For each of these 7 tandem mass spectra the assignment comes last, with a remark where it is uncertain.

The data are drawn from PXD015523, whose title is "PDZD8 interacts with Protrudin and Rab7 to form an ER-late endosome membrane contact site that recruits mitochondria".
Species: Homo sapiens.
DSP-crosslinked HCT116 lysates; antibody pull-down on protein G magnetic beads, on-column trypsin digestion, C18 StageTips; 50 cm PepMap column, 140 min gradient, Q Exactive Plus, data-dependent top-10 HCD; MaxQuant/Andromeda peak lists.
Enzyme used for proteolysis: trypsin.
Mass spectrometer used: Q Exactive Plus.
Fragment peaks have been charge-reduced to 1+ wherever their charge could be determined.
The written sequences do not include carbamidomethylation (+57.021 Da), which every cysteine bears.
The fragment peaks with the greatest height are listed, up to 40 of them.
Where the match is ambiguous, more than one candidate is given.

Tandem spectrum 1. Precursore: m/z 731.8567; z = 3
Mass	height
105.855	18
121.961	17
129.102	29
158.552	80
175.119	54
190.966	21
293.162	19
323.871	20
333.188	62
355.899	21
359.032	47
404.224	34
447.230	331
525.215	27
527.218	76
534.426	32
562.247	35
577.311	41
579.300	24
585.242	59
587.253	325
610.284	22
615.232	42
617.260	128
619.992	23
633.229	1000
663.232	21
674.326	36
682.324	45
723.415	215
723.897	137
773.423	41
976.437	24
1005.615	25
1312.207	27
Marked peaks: nothing assigned
Possible sequences: unknown

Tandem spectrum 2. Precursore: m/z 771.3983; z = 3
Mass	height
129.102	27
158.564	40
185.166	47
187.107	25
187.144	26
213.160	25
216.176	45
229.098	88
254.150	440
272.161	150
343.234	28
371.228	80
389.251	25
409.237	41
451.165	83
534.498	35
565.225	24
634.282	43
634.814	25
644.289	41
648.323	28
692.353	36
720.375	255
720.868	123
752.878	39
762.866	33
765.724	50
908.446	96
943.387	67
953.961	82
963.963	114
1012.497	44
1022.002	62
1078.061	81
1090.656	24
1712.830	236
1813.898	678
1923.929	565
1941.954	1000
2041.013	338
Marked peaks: nothing assigned
Possible sequences: no reliable match

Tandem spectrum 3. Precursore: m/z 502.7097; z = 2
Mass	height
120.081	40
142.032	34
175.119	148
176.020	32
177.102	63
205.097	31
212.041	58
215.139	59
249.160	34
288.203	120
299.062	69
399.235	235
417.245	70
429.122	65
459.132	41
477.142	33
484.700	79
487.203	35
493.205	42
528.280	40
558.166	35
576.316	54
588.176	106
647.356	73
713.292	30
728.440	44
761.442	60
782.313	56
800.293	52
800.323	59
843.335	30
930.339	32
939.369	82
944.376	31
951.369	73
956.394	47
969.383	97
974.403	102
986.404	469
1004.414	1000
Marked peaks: nothing assigned
Possible sequences: unidentified

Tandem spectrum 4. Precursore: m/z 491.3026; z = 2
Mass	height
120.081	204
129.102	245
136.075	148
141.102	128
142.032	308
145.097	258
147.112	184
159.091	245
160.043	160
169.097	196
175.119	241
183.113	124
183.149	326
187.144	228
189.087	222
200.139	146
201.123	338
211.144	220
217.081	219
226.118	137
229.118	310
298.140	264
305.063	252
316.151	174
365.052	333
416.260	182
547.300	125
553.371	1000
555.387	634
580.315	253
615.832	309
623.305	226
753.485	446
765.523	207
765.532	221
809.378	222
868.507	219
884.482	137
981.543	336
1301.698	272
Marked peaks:
- 129.10: y1-H2O
- 147.11: y1
- 201.12: a2
- 229.12: b2
- 298.14: b3-H2O
- 316.15: b3
- 553.37: y5
- 753.49: y7
- 868.51: y8
Possible sequences: {"LDSLPPVIK": "very likely, 85%", "something else": "long shot, 15%"}

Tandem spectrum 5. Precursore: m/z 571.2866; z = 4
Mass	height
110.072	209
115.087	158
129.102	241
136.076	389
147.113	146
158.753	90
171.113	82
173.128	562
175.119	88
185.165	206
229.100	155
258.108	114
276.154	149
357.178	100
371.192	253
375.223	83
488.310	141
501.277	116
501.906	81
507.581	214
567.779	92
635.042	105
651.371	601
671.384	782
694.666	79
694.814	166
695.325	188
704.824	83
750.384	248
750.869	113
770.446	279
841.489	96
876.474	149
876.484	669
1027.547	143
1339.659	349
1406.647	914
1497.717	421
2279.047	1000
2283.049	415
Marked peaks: nothing assigned
Possible sequences: no peptide assigned

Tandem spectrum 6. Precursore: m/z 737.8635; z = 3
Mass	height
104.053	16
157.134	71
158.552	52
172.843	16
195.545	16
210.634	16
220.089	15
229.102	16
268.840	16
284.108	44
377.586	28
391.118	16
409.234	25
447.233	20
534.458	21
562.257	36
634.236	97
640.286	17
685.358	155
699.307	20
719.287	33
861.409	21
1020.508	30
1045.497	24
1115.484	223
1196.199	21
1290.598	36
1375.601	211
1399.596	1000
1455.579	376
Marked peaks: nothing assigned
Possible sequences: no reliable match

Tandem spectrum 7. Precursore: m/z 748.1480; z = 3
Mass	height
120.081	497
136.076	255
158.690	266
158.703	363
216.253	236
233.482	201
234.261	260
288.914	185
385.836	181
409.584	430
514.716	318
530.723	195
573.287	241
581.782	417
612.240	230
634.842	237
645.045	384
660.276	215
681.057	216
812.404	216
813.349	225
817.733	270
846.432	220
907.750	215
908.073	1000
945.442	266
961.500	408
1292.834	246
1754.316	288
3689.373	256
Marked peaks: nothing assigned
Possible sequences: no peptide assigned